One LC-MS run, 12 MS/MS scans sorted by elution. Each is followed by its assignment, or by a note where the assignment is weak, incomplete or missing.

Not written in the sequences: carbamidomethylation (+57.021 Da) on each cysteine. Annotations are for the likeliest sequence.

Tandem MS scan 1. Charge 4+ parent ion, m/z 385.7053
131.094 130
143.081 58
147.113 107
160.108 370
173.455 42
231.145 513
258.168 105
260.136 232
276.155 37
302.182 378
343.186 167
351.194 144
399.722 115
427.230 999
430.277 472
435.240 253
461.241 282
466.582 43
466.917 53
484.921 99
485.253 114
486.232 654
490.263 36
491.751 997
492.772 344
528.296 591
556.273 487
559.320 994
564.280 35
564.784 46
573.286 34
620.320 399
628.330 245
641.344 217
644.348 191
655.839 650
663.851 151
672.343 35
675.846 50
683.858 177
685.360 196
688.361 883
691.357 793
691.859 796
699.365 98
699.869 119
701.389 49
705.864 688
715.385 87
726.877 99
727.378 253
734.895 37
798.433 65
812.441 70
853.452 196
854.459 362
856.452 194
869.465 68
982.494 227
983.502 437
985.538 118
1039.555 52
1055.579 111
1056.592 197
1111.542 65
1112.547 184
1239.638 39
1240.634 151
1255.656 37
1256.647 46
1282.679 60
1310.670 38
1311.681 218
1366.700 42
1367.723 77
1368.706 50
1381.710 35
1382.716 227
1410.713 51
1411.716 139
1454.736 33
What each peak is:
* 147.113 = y1
* 276.155 = y2
* 573.286 = y5
* 798.433 = y7
* 1255.656 = y11
* 131.094 = z1
* 260.136 = z2
* 486.232 = z4
* 685.360 = z6
* 343.186 = z6++
* 853.452 = z8
* 427.230 = z8++
* 982.494 = z9
* 491.751 = z9++
* 1111.542 = z10
* 556.273 = z10++
* 1239.638 = z11
* 620.320 = z11++
* 1310.670 = z12
* 655.839 = z12++
* 1381.710 = z13
* 691.357 = z13++
* 461.241 = z13+++
* 726.877 = z14++
* 484.921 = z14+++
* 160.108 = c2
* 231.145 = c3
* 302.182 = c4
* 430.277 = c5
* 559.320 = c6
* 688.361 = c7
* 856.452 = c9
* 492.772 = c10++
* 1055.579 = c11
* 528.296 = c11++
* 641.344 = c13++
* 1410.713 = c14
* 705.864 = c14++
* 854.459 = z8+H
* 983.502 = z9+H
* 1112.547 = z10+H
* 1240.634 = z11+H
* 1311.681 = z12+H
* 1382.716 = z13+H
* 485.253 = z14+++ isotope
* 691.859 = z13++ isotope
Proposed sequence: AAAAKEEAPKAEPEK
ID confidence: secure
Not ruled out: -
Chemical formula: C66H110N18O24
Theoretical neutral mass: 1538.7940 Da
Measured neutral mass: 1538.792 Da
Stretches of unproven order: A8-P9, E12-P13

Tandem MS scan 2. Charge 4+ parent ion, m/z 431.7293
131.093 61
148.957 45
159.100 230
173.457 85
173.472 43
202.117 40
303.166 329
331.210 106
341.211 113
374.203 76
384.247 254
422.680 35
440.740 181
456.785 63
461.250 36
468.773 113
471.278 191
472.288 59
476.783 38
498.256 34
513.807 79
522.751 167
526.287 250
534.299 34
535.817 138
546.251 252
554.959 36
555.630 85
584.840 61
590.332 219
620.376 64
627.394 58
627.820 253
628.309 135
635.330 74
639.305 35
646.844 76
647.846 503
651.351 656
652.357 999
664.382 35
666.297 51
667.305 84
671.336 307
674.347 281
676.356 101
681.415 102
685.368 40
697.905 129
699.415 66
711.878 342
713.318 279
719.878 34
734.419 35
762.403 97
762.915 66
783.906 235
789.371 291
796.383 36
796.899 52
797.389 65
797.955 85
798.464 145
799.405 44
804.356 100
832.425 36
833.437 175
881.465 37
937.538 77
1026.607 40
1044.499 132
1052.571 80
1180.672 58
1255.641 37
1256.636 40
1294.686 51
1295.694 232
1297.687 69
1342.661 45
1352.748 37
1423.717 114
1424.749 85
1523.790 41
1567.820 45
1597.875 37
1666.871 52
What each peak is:
* 159.100 = z1
* 384.247 = z3
* 471.278 = z4
* 681.415 = z6
* 341.211 = z6++
* 468.773 = z9++
* 526.287 = z10++
* 590.332 = z11++
* 1294.686 = z12
* 647.846 = z12++
* 676.356 = z13++
* 711.878 = z14++
* 1523.790 = z15
* 762.403 = z15++
* 202.117 = c2
* 303.166 = c3
* 374.203 = c4
* 546.251 = c6
* 674.347 = c7
* 789.371 = c8
* 1044.499 = c11
* 522.751 = c11++
* 627.820 = c13++
* 671.336 = c14++
* 783.906 = c16++
* 472.288 = z4+H
* 1052.571 = z10+H
* 1180.672 = z11+H
* 1295.694 = z12+H
Proposed sequence: SPTAGDKDGPTLPSKPR
ID confidence: secure
Not ruled out: -
Chemical formula: C73H122N22O26
Theoretical neutral mass: 1722.8901 Da
Measured neutral mass: 1722.888 Da
Stretches of unproven order: S1-P2, G9-T11, L12-P13, K15-P16

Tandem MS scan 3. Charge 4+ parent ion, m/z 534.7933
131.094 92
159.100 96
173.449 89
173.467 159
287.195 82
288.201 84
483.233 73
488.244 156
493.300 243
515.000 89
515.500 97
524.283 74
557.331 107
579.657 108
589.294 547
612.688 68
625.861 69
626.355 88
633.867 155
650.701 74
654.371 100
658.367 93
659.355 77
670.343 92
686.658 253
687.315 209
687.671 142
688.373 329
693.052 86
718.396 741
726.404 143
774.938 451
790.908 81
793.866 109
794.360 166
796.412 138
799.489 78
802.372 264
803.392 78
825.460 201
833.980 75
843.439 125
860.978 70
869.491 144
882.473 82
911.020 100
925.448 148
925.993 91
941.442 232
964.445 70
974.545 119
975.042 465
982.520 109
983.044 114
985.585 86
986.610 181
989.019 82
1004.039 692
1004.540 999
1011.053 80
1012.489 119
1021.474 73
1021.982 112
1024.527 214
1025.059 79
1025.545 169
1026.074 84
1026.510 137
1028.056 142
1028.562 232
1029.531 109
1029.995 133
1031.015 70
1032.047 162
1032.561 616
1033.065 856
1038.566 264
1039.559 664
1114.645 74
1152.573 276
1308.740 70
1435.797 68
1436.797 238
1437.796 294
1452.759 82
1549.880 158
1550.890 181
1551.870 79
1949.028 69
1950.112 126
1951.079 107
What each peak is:
* 131.094 = z1
* 287.195 = z2
* 799.489 = z7
* 985.585 = z9
* 493.300 = z9++
* 557.331 = z10++
* 625.861 = z11++
* 654.371 = z12++
* 1435.797 = z13
* 718.396 = z13++
* 774.938 = z14++
* 825.460 = z15++
* 860.978 = z16++
* 974.545 = z18++
* 1032.047 = z19++
* 688.373 = z19+++
* 488.244 = c5
* 589.294 = c6
* 1024.527 = c10
* 1152.573 = c11
* 882.473 = c17++
* 925.993 = c18++
* 1004.039 = c19++
* 288.201 = z2+H
* 1308.740 = z12+H
* 1436.797 = z13+H
* 1549.880 = z14+H
* 1004.540 = c19++ isotope
* 1437.796 = z13+H isotope
* 1550.890 = z14+H isotope
Proposed sequence: GDQVATLQGHQSVIQALSRK
ID confidence: secure
Not ruled out: -
Chemical formula: C90H154N30O30
Theoretical neutral mass: 2135.1447 Da
Measured neutral mass: 2135.144 Da
Stretches of unproven order: Q3-V4, S12-V13, I14-L17

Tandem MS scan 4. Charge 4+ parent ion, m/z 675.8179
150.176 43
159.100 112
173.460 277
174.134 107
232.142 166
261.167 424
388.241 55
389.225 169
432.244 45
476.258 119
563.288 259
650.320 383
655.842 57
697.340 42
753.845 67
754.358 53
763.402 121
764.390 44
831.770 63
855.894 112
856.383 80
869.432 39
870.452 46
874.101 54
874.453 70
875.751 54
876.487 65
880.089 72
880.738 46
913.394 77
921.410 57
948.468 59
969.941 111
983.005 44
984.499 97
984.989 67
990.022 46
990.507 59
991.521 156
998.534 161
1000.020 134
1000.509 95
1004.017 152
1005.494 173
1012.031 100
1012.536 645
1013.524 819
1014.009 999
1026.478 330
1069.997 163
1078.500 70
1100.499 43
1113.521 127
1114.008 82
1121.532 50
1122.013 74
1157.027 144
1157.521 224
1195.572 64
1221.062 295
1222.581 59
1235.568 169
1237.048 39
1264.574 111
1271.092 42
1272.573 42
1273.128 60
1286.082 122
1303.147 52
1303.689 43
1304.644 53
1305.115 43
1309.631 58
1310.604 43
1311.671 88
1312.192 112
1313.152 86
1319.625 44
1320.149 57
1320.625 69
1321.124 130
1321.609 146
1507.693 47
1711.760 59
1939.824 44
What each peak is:
* 232.142 = z2
* 388.241 = z3
* 753.845 = z14++
* 855.894 = z16++
* 913.394 = z17++
* 969.941 = z18++
* 1026.478 = z19++
* 1069.997 = z20++
* 1113.521 = z21++
* 1157.027 = z22++
* 1221.062 = z23++
* 1264.574 = z24++
* 174.134 = c1
* 261.167 = c2
* 389.225 = c3
* 476.258 = c4
* 563.288 = c5
* 650.320 = c6
* 763.402 = c7
* 876.487 = c8
* 991.521 = c9
* 1195.572 = c11
* 1309.631 = c12
* 1157.521 = c22++
* 1235.568 = c23++
* 1286.082 = c24++
* 1711.760 = z16+H
* 990.507 = c9-H
Proposed sequence: RSQSSSLLDM[+15.9949]GNMSASDLDVADRTK
ID confidence: secure
Not ruled out: -
Chemical formula: C106H182N34O44S2
Theoretical neutral mass: 2699.2491 Da
Measured neutral mass: 2699.242 Da
Stretches of unproven order: M10-G11, M13-D22

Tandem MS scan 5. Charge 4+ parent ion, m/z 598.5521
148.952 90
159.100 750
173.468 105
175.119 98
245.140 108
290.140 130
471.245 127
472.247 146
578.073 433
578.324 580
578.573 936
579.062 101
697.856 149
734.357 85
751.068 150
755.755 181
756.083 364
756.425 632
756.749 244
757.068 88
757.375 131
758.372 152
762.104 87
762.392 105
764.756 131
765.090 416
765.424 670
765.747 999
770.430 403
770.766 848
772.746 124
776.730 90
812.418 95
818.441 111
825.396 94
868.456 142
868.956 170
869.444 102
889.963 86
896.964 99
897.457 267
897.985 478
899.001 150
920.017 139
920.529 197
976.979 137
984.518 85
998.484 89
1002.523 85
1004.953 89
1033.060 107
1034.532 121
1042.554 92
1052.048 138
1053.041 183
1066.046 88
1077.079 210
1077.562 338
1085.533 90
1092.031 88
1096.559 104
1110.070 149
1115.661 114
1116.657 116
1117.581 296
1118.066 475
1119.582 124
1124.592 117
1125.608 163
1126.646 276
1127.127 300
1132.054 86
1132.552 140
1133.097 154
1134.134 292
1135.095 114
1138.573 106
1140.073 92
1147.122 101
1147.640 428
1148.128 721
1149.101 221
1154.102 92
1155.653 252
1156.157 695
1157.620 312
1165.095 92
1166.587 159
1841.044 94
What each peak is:
* 175.119 = y1
* 159.100 = z1
* 290.140 = z2
* 697.856 = z12++
* 818.441 = z15++
* 868.956 = z16++
* 998.484 = c10
* 1085.533 = c11
* 868.456 = c17++
* 1052.048 = c20++
* 1117.581 = c21++
Proposed sequence: TGM[+15.9949]YVATLAGSQSPKPLMVHMR
ID confidence: probable
Not ruled out: -
Chemical formula: C103H171N29O30S3
Theoretical neutral mass: 2390.1909 Da
Measured neutral mass: 2390.179 Da
Stretches of unproven order: T1-A6, L8-G10, Q12-L17, M18-H20

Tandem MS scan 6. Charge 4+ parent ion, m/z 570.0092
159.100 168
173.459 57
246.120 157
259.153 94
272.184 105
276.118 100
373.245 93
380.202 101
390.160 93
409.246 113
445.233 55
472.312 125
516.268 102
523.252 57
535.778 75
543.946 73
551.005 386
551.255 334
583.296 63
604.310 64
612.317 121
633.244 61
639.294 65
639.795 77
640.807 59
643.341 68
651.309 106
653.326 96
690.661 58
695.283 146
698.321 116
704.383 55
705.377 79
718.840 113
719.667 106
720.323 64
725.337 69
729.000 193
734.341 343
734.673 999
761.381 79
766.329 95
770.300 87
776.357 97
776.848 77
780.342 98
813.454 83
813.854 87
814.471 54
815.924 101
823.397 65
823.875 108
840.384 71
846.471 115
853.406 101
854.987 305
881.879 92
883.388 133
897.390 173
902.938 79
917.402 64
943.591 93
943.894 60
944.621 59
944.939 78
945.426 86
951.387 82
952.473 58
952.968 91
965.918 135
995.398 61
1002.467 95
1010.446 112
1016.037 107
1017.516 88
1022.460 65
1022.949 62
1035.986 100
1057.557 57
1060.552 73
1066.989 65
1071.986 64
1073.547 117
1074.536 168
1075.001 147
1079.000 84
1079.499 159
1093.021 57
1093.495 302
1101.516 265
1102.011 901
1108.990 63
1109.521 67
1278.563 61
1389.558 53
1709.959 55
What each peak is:
* 259.153 = z2
* 445.233 = z3
* 516.268 = z4
* 653.326 = z5
* 853.406 = z7
* 583.296 = z10++
* 640.807 = z11++
* 698.321 = z12++
* 823.397 = z14++
* 944.939 = z16++
* 276.118 = c2
* 390.160 = c3
* 633.244 = c5
* 770.300 = c6
* 883.388 = c7
* 881.879 = c15++
* 917.402 = c16++
* 1010.446 = c17++
Proposed sequence: EENNEHLDDLQAAEHAWQK
ID confidence: probable
Not ruled out: -
Chemical formula: C96H141N29O36
Theoretical neutral mass: 2276.0094 Da
Measured neutral mass: 2276.008 Da
Stretches of unproven order: N4-E5, L10-A12, A13-E14, Q18-K19

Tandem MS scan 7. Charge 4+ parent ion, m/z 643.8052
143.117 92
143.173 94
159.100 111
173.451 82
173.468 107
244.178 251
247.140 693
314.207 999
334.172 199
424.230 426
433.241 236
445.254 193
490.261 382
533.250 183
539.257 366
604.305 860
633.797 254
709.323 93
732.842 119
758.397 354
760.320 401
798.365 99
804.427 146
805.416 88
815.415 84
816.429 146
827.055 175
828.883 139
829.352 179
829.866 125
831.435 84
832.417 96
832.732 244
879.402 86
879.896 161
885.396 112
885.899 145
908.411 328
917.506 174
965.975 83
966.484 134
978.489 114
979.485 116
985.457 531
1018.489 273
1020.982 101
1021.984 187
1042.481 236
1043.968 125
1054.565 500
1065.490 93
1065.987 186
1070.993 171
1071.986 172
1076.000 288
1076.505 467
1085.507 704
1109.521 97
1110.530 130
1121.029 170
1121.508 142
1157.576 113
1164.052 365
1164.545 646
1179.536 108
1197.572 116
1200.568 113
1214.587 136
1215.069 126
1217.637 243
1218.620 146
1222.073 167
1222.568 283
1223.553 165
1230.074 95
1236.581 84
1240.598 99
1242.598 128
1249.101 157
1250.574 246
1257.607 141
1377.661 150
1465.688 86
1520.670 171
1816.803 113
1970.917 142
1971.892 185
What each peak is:
* 831.435 = y7
* 244.178 = z2
* 533.250 = z4
* 758.397 = z6
* 815.415 = z7
* 978.489 = z8
* 1109.521 = z9
* 760.320 = z12++
* 885.396 = z14++
* 985.457 = z16++
* 1042.481 = z17++
* 1070.993 = z18++
* 1164.052 = z20++
* 247.140 = c2
* 334.172 = c3
* 433.241 = c4
* 490.261 = c5
* 604.305 = c6
* 804.427 = c8
* 917.506 = c9
* 1054.565 = c10
* 1217.637 = c11
* 1377.661 = c12
* 732.842 = c13++
* 798.365 = c14++
* 879.896 = c15++
* 908.411 = c16++
* 1020.982 = c18++
* 1085.507 = c19++
* 1222.073 = c21++
* 816.429 = z7+H
* 979.485 = z8+H
* 1110.530 = z9+H
* 1197.572 = z10+H
* 1970.917 = z16+H
* 885.899 = z14++ isotope
* 1164.545 = z20++ isotope
* 1222.568 = c21++ isotope
Proposed sequence: QTSVGNTVLHYCSMYGKPECLK
ID confidence: secure
Not ruled out: -
Chemical formula: C110H174N30O35S3
Theoretical neutral mass: 2571.1920 Da
Measured neutral mass: 2571.192 Da
Stretches of unproven order: Q1-T2, T7-V8, K17-P18

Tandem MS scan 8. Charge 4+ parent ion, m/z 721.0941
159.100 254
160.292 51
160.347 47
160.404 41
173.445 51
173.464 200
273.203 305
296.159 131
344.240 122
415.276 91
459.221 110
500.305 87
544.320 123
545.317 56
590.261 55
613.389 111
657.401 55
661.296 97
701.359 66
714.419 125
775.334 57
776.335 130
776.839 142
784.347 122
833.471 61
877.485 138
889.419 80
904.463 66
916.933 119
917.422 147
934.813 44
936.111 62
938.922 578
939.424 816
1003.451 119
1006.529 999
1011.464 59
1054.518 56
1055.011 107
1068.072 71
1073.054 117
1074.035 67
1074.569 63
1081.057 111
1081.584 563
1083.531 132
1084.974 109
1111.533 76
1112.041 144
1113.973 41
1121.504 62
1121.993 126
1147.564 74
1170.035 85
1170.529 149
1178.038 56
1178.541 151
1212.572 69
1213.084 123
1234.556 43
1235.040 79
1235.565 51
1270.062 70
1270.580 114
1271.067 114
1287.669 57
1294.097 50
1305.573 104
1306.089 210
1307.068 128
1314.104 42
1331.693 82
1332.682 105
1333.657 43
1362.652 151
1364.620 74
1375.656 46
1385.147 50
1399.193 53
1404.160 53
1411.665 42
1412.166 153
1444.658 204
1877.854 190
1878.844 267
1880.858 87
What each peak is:
* 159.100 = z1
* 296.159 = z2
* 459.221 = z3
* 590.261 = z4
* 661.296 = z5
* 775.334 = z6
* 776.335 = z13++
* 938.922 = z16++
* 1003.451 = z17++
* 1084.974 = z18++
* 1170.035 = z20++
* 1234.556 = z21++
* 1270.062 = z22++
* 1305.573 = z23++
* 273.203 = c2
* 344.240 = c3
* 415.276 = c4
* 544.320 = c5
* 657.401 = c6
* 714.419 = c7
* 877.485 = c8
* 1006.529 = c9
* 1331.693 = c12
* 1054.518 = c19++
* 1111.533 = c20++
* 1212.572 = c22++
* 1294.097 = c23++
* 1362.652 = c24++
* 1877.854 = z16+H
* 776.839 = z13++ isotope
* 939.424 = z16++ isotope
* 1055.011 = c19++ isotope
* 1112.041 = c20++ isotope
* 1170.529 = z20++ isotope
* 1878.844 = z16+H isotope
Proposed sequence: VRAAEIGYEDPINPTYEATNAMYHR
ID confidence: secure
Not ruled out: -
Chemical formula: C126H189N35O41S
Theoretical neutral mass: 2880.3501 Da
Measured neutral mass: 2880.347 Da
Stretches of unproven order: V1-R2, D10-I12, N13-T19

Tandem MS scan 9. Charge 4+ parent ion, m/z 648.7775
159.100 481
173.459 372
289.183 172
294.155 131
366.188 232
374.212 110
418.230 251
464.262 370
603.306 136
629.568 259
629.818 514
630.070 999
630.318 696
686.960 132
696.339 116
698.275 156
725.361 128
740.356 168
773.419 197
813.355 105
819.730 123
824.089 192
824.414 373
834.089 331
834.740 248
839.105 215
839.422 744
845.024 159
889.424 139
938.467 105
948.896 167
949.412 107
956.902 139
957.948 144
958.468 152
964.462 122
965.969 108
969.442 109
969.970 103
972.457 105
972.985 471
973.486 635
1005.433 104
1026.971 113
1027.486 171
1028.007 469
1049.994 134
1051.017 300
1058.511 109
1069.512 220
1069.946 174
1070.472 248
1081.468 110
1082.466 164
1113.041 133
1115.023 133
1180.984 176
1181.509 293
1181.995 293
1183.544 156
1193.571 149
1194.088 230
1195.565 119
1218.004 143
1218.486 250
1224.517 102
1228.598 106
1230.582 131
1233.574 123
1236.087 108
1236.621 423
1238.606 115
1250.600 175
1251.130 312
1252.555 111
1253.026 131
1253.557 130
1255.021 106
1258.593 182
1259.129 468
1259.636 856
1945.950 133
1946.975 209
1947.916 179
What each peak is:
* 159.100 = z1
* 698.275 = c6
* 1218.004 = c21++
Proposed sequence: ESDAMFAAERAPDWVDAEECHR
ID confidence: uncertain
Not ruled out: -
Measured neutral mass: 2591.081 Da

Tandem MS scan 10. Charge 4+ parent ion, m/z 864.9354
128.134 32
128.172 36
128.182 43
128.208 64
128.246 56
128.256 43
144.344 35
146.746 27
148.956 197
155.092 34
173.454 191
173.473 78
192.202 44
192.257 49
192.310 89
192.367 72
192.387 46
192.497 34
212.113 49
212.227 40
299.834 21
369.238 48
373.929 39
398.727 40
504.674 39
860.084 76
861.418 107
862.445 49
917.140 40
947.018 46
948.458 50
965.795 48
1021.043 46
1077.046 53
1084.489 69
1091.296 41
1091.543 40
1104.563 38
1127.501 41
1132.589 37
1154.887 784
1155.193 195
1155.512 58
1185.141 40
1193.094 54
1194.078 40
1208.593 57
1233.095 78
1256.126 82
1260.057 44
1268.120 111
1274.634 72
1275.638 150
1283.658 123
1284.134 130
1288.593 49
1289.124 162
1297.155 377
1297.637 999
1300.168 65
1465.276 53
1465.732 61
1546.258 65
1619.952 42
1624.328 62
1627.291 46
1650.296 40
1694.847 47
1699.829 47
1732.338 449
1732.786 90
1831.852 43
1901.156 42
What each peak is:
* 369.238 = z3
* 1077.046 = z19++
* 155.092 = c1
* 212.113 = c2
* 861.418 = c9
* 948.458 = c10
* 1650.296 = c32++
Proposed sequence: HGSGSSAIFSAASQNYPLTSNTVYSPPPRPLPR
ID confidence: uncertain
Not ruled out: -
Measured neutral mass: 3455.712 Da

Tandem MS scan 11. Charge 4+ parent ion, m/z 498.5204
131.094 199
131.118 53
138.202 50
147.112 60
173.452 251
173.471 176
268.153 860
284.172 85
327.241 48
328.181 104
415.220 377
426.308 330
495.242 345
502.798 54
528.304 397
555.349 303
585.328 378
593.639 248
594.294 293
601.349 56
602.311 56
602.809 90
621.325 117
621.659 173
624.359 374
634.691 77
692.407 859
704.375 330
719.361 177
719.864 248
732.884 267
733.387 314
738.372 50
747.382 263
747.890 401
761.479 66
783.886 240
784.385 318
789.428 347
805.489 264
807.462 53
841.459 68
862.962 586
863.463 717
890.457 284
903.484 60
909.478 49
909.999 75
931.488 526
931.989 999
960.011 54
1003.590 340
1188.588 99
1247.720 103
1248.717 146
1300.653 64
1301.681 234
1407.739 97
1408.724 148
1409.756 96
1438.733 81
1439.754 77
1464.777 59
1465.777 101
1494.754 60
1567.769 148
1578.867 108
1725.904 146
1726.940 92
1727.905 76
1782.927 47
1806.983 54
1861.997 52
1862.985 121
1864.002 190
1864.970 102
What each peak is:
* 147.112 = y1
* 284.172 = y2
* 601.349 = y5
* 131.094 = z1
* 268.153 = z2
* 415.220 = z3
* 528.304 = z4
* 585.328 = z5
* 495.242 = z8++
* 594.294 = z10++
* 1300.653 = z11
* 719.361 = z12++
* 783.886 = z13++
* 131.118 = c1
* 327.241 = c3
* 426.308 = c4
* 555.349 = c5
* 692.407 = c6
* 805.489 = c7
* 1003.590 = c9
* 1247.720 = c11
* 624.359 = c11++
* 1407.739 = c12
* 704.375 = c12++
* 1464.777 = c13
* 732.884 = c13++
* 789.428 = c14++
* 862.962 = c15++
* 1861.997 = c16
* 931.488 = c16++
* 621.325 = c16+++
* 1188.588 = z10+H
* 1438.733 = z12+H
* 1567.769 = z13+H
* 621.659 = c16+++ isotope
* 719.864 = z12++ isotope
* 733.387 = c13++ isotope
* 784.385 = z13++ isotope
* 863.463 = c15++ isotope
* 931.989 = c16++ isotope
* 1248.717 = c11 isotope
* 1465.777 = c13 isotope
Proposed sequence: IVPVEHLTPFPCGIFHK
ID confidence: secure
Not ruled out: -
Chemical formula: C95H143N23O22S
Theoretical neutral mass: 1990.0499 Da
Measured neutral mass: 1990.052 Da
Stretches of unproven order: V2-P3, T8-P9, F10-P11

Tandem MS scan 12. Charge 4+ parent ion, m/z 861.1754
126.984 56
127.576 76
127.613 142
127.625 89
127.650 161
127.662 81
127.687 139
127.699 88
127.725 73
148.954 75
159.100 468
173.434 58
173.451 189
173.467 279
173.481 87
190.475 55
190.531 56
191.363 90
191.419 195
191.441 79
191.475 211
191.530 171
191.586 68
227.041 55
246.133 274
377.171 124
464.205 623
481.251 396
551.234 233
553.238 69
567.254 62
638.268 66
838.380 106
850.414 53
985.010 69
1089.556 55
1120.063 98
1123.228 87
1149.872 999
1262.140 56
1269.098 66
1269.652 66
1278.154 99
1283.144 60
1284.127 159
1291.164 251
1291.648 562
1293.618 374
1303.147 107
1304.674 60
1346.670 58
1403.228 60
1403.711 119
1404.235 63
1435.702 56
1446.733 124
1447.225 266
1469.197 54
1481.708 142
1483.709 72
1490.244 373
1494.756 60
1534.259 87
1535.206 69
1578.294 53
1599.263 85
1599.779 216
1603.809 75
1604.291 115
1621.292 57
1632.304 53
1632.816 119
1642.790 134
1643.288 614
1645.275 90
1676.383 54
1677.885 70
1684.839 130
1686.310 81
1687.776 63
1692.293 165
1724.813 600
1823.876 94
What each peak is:
* 567.254 = y5
* 159.100 = z1
* 246.133 = z2
* 377.171 = z3
* 464.205 = z4
* 551.234 = z5
* 638.268 = z6
* 838.380 = z8
* 1481.708 = z30++
* 481.251 = c4
* 1303.147 = c26++
* 1346.670 = c27++
* 1403.228 = c28++
* 1446.733 = c29++
* 1490.244 = c30++
* 1599.263 = c32++
* 1642.790 = c33++
* 1447.225 = c29++ isotope
Proposed sequence: YGSRDDLVAGPGFGGARNPALQTSLSSLSSSMSR
ID confidence: probable
Not ruled out: -
Chemical formula: C144H233N45O51S
Theoretical neutral mass: 3440.6743 Da
Measured neutral mass: 3440.672 Da
Stretches of unproven order: Y1-R4, D5-S26

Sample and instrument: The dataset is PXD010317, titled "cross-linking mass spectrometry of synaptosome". Organism of origin: Mus musculus. Cross-linking mass spectrometry with the MS-cleavable cross-linker DSSO was used to map protein-protein interactions and complex architecture in synaptosome and microsome fractions from mouse hippocampus and cerebellum. Each preparation was fractionated by strong cation exchange and the later, higher-charged fractions were analysed by LC-MS. Sample conditions: run type: fraction series; strain: C57BL/6; material: hippocampus; extract: synaptosome fraction; treatment: DSSO cross-linking; fraction: SCX fraction 17. The protease here was trypsin. Fragmentation by ETD; spectra measured on LTQ Orbitrap Elite.